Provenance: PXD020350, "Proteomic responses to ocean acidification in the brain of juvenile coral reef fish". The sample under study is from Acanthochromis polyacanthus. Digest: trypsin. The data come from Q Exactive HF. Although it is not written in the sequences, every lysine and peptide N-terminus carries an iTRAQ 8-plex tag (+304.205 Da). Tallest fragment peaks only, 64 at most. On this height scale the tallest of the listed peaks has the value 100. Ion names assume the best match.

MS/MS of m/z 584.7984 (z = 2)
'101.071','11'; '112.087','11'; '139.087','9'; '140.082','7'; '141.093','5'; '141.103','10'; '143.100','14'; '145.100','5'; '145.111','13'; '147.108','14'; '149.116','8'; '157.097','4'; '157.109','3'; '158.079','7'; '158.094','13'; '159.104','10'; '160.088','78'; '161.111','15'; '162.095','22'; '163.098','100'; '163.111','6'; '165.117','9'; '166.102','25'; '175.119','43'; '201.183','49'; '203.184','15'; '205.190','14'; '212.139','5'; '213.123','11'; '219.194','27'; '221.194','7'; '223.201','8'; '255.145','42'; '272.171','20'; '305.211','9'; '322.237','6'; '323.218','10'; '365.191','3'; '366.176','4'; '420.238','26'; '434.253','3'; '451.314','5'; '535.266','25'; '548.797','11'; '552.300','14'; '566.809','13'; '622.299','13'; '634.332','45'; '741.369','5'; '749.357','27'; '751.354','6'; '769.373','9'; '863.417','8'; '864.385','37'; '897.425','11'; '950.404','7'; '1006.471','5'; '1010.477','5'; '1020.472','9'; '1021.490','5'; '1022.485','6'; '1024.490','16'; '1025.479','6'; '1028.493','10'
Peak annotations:
y1	175.119
y2	272.171
y5	634.332
y6	749.357
b1	420.238
b2	535.266
b3	622.299
b4	769.373
b5	897.425
y1-H2O	157.109
y1-NH3	158.094
y2-NH3	255.145
y6-H2O(2+)	366.176
b4-H2O	751.354
a4	741.369
Imm-Q	101.071
Imm-R-NH3	112.087
cleaved tag	305.211
Peptide candidates: {"DDSFQPR": 0.99}
Monoisotopic mass: 1167.5827 Da | Precursor error: -0.4 ppm | Share of listed intensity explained: 32% | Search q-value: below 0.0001 | Source protein: Neuroendocrine convertase 1 (A0A3Q1ECJ1) | Position in protein: 478-484 | Protein's organism: Acanthochromis polyacanthus | Stretches of unproven order: none